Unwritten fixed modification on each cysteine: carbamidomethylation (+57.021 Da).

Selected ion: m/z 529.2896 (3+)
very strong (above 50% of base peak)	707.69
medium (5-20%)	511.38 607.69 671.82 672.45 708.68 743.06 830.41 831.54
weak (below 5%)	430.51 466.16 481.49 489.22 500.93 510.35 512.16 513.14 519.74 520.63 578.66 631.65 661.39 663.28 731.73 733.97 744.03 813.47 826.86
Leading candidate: TAAEGLLAIAQDEKR
Reliability: highly likely
Modifications: none
Chemical formula: C67H116N20O24
Theoretical neutral mass: 1584.8471 Da
Intensity explained: 67%
Bonds covered: 5 of 14
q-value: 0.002
Precursor neutral mass: 1584.847 Da
Assigned peaks:
mz,ion
430.51,y7++
511.38,b11-H2O++
607.69,y11++
671.82,y12++
707.69,y13++
743.06,y14++

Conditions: The sample is from Oryza sativa. The sample: material: undifferentiated cultured cells; extract: tryptic digest. Enzymatic digestion was performed using trypsin. Mass spectrometer used: LTQ Orbitrap. Low-resolution MS/MS; allow 0.5 m/z on fragment masses.